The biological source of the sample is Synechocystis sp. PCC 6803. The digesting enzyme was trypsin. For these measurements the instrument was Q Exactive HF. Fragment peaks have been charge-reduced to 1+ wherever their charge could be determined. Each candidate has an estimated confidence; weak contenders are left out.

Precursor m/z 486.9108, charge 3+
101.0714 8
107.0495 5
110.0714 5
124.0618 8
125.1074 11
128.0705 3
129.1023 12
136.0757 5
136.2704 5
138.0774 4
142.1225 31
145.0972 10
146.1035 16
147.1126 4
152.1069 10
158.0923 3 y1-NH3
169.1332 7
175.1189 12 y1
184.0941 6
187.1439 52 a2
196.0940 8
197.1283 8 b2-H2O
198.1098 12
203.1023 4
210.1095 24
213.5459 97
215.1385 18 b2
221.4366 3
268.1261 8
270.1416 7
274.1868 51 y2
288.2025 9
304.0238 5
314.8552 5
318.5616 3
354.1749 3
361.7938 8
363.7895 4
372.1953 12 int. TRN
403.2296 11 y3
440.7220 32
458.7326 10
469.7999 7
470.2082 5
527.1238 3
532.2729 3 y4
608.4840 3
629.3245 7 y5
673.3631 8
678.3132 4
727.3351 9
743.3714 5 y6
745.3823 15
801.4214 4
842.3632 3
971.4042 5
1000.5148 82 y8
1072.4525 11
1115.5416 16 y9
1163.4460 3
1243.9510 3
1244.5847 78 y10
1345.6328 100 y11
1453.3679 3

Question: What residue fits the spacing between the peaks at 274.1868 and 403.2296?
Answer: The two peaks differ by 129.0428; this matches glutamate (E), residue mass 129.0426.

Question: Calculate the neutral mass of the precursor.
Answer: That works out to 1457.711 Da: (m/z − 1.00728) × 3.

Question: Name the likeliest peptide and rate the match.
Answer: LTEDTRNPEEVR [secure]

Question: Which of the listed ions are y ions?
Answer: y1, y2, y3, y4, y5, y6, y8, y9, y10 and y11.